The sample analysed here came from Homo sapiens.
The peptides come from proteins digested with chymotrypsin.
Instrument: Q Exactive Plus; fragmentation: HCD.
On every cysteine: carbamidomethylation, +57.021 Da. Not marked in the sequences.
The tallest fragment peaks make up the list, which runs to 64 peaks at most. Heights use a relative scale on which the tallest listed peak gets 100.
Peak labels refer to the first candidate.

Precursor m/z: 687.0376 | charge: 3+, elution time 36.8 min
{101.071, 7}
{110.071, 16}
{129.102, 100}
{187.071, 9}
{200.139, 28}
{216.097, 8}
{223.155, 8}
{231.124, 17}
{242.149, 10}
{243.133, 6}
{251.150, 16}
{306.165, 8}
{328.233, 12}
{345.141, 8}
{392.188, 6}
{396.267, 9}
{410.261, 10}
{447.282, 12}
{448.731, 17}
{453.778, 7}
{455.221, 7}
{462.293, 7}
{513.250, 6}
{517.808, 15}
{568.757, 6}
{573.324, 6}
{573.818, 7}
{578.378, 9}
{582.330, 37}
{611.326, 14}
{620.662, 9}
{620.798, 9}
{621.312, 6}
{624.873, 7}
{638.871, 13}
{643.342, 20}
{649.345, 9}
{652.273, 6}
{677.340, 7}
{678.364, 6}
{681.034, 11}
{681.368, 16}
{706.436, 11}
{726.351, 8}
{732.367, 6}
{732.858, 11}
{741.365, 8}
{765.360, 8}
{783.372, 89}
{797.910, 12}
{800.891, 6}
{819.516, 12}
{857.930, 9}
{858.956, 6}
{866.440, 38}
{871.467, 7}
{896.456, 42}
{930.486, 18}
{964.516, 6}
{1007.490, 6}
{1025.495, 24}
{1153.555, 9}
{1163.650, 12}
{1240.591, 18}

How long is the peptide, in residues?
Peptide length = 18 residues.

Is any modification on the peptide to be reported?
The answer is no.

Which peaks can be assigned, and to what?
y7 = 783.372 | y8 = 896.456 | y15(2+) = 866.440 | b10(2+) = 582.330 | b2 = 200.139 | y9 = 1025.495 | y16(2+) = 930.486 | y11 = 1240.591 | y8(2+) = 448.731 | precursor-17(3+) = 681.368 | int(HL) = 251.150 | immonium H = 110.071 | b9(2+) = 517.808 | y5 = 611.326 | b11(2+) = 638.871 | b7 = 819.516 | b3 = 328.233 | b10 = 1163.650 | b4-18 = 447.282 | y14(2+) = 797.910 | precursor-18(3+) = 681.034 | y13-17(2+) = 732.858 | b6 = 706.436 | int(LQ) = 242.149 | b7(2+) = 410.261 | y15-17(2+) = 857.930 | y10 = 1153.555 | y16(3+) = 620.662 | int(GE) = 187.071 | y11(2+) = 620.798 | b5 = 578.378 | int(SQ) = 216.097 | y13(2+) = 741.365 | y5(2+) = 306.165 | int(HL-28) = 223.155 | y7-18 = 765.360 | int(SQE) = 345.141 | y6 = 726.351 | b8(2+) = 453.778 | y12(2+) = 677.340 | y4 = 455.221 | b15(2+) = 871.467 | immonium Q = 101.071 | b10-17(2+) = 573.818 | y7(2+) = 392.188 | y9(2+) = 513.250 | y13-18(2+) = 732.367 | b10-18(2+) = 573.324 | y2-18 = 243.133 | y9-18 = 1007.490

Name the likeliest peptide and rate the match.
AKKHLQISQEIGDRHGEL
Probability: 99%